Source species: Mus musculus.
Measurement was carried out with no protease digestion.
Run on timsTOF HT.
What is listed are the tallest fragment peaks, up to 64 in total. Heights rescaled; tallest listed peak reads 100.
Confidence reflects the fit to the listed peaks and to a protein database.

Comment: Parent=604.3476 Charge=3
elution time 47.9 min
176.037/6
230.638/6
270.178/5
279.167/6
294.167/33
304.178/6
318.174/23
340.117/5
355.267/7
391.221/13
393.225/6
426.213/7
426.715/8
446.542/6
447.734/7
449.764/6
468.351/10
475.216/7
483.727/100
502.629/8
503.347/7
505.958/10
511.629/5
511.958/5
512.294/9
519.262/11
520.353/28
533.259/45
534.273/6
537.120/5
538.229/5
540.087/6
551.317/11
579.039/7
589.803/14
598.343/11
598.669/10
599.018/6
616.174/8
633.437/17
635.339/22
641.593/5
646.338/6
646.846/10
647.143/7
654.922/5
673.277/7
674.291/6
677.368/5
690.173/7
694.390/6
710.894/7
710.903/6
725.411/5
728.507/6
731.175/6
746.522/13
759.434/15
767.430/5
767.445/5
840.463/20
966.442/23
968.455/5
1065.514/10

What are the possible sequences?
RHPPFSEDVLLKLFL
Certainty: confident
Alternative assignments: nothing close

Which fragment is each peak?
{"y(2)": 279.17, "b(2)": 294.17, "b(5)^2": 318.17, "b(3)": 391.22, "b(7)^2": 426.21, "b(7)^2 13C": 426.72, "internal LLKL": 468.35, "b(8)-17^2": 475.22, "b(8)^2": 483.73, "y(4)": 520.35, "b(9)^2": 533.26, "b(10)^2": 589.80, "prec-18^3": 598.34, "prec-17^3": 598.67, "y(5)": 633.44, "b(5)": 635.34, "b(11)^2": 646.34, "y(12)^2": 710.90, "y(6)": 746.52, "y(13)^2": 759.43, "b(14)^2": 840.46, "b(8)": 966.44, "b(9)": 1065.51}

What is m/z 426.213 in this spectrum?
That's b(7)^2 at m/z 426.213, in other words the first 7 residues (RHPPFSE), charge 2+.

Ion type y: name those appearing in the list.
y2, y4, y5, y6, y12 and y13.